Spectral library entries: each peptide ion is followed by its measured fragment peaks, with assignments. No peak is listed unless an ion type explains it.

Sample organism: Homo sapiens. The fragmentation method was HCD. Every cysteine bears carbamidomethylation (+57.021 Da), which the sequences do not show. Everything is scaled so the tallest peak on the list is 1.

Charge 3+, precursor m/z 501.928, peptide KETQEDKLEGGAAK
129.103 : 1.00 "y1-H2O"
130.087 : 0.25 "y1-NH3"
147.114 : 0.21 "y1"
186.088 : 0.03 "internal-GGA"
200.140 : 0.05 "y2-H2O"
218.150 : 0.18 "y2"
230.114 : 0.05 "internal-TQ"
240.135 : 0.13 "b2-H2O"
241.119 : 0.03 "b2-NH3"
244.130 : 0.04 "b4^2"
258.108 : 0.04 "internal-QE"
341.147 : 0.06 "internal-ETQ-H2O"
346.210 : 0.05 "y4"
359.157 : 0.04 "internal-ETQ"
403.231 : 0.50 "y5"
444.743 : 0.04 "y9^2"
496.253 : 0.26 "precursor-NH3^3"
514.262 : 0.14 "y6-H2O"
532.276 : 0.48 "y6"
599.271 : 0.04 "b5-NH3"
615.310 : 0.04 "y12-NH3^2"
616.304 : 0.04 "b5"
623.816 : 0.20 "y12^2"
645.355 : 0.39 "y7"
670.329 : 0.05 "b13-H2O^2"
679.339 : 0.19 "b13^2"
688.336 : 0.06 "y13^2"
731.323 : 0.19 "b6"
773.449 : 0.05 "y8"
859.414 : 0.05 "b7"
888.485 : 0.06 "y9"
1017.527 : 0.06 "y10"
Match probability: 99%

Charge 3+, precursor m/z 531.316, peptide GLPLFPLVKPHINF
120.081 : 0.33 "imm(F)"
143.118 : 0.86 "a2"
166.087 : 0.08 "y1"
171.113 : 0.08 "b2"
183.149 : 0.63 "internal-LP-CO"
211.144 : 1.00 "internal-LP"
235.119 : 0.17 "internal-PH"
263.103 : 0.16 "y2-NH3"
280.129 : 0.23 "y2"
310.213 : 0.05 "internal-PLV"
358.212 : 0.41 "internal-PLF"
455.263 : 0.10 "internal-PLFP"
474.613 : 0.22 "y12^3"
476.298 : 0.05 "internal-KPHI"
524.309 : 0.18 "y9-NH3^2"
568.350 : 0.07 "internal-PLFPL"
606.349 : 0.24 "y10^2"
627.322 : 0.36 "y5"
672.417 : 0.08 "internal-PLVKPH"
711.429 : 0.09 "y12^2"
755.421 : 0.19 "y6"
854.479 : 0.16 "y7"
1064.618 : 0.30 "y9"
Match probability: 99%

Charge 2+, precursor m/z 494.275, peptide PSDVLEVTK
129.103 : 0.56 "y1-H2O"
130.087 : 0.08 "y1-NH3"
147.113 : 0.17 "y1"
157.098 : 0.43 "a2"
173.129 : 0.07 "internal-VT-CO"
183.113 : 0.04 "internal-VT-H2O"
185.093 : 0.21 "b2"
201.124 : 0.05 "internal-VT"
230.150 : 0.07 "y2-H2O"
243.134 : 0.06 "internal-LE"
248.162 : 0.26 "y2"
282.108 : 0.07 "b3-H2O"
300.120 : 0.25 "b3"
302.136 : 0.09 "internal-SDV"
328.188 : 0.04 "internal-DVL"
342.205 : 0.06 "internal-VLE"
347.231 : 0.22 "y3"
371.193 : 0.12 "a4"
399.188 : 0.15 "b4"
457.230 : 0.11 "internal-DVLE"
476.274 : 0.16 "y4"
589.357 : 0.24 "y5"
641.315 : 0.13 "b6"
688.428 : 0.19 "y6"
803.454 : 0.45 "y7"
872.483 : 0.07 "y8-H2O"
890.486 : 1.00 "y8"
Match probability: 99%

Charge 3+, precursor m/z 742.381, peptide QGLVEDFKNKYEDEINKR
168.077 : 0.06 "b2-H2O"
175.120 : 0.16 "y1"
186.088 : 0.13 "b2"
282.145 : 0.06 "b3-NH3"
299.172 : 0.20 "b3"
381.215 : 0.06 "b4-NH3"
624.300 : 0.05 "b6-H2O"
654.833 : 0.06 "y10^2"
659.381 : 0.17 "y5"
699.698 : 0.06 "y17^3"
736.375 : 0.43 "precursor-H2O^3"
736.705 : 1.00 "precursor-NH3^3"
774.415 : 0.16 "y6"
792.414 : 0.26 "y12^2"
849.929 : 0.25 "y13^2"
903.446 : 0.26 "y7"
905.453 : 0.12 "y14-H2O^2"
914.448 : 0.47 "y14^2"
963.980 : 0.35 "y15^2"
1020.532 : 0.16 "y16^2"
1049.045 : 0.11 "y17^2"
1066.512 : 0.30 "y8"
1194.617 : 0.10 "y9"
Match probability: 99%